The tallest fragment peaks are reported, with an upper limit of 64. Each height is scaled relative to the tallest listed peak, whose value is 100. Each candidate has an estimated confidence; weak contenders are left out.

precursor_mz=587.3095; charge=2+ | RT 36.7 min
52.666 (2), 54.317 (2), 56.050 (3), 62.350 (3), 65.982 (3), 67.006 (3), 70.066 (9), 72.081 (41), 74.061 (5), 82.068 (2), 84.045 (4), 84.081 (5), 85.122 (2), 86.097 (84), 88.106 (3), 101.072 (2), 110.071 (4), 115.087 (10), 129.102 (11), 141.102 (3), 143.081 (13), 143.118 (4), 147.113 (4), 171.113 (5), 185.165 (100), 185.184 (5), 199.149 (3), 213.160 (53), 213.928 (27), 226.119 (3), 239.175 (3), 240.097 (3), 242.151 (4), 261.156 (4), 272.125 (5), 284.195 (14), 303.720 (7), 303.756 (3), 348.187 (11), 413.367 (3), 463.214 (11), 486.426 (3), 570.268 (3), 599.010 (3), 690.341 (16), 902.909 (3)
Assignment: LVAAEGGIDSNK (almost certain, 99%)
Modifications: none; Elemental formula: C49H84N14O19; Error: +0.6 ppm; Bonds covered: 7 of 11; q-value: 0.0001; From protein: Replicative DNA helicase (FTRO_0080350, A0A3F3H2H5); Location: 258-269; Organism: Fructobacillus tropaeoli; Neutral mass: 1172.604 Da
Ion assignments: 72.08 is imm(V), 84.05 is imm(E-H2O), 84.08 is imm(K-NH3), 86.10 is imm(L/I), 115.09 is int AA-CO, 129.10 is y1-H2O, 143.08 is int AA, 143.12 is int VA-CO, 147.11 is y1, 171.11 is int VA, 185.17 is a2, 213.16 is b2, 242.15 is int VAA, 261.16 is y2, 272.13 is int AAE, 284.20 is b3, 348.19 is y3, 463.21 is y4, 690.34 is y7

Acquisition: Organism(s): Fructobacillus tropaeoli. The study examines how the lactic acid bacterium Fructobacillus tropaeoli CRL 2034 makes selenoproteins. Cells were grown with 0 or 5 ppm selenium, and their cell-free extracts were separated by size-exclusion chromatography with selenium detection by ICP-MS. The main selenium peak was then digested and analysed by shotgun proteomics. Cell-free extract separated by SEC (Superdex 200) with ICP-MS detection of Se; main peak collected, reduced (DTT), alkylated (iodoacetamide), trypsin digested on filter; nanoLC C18 90 min gradient, Q Exactive HF MS/MS. The sample: strain: CRL 2034; material: cell-free extract; medium: MRSf; time: 24 h growth; extract: size-exclusion chromatography selenium peak fraction, trypsin digest. Digestion enzyme: trypsin. How were the spectra acquired? On Q Exactive HF, using HCD.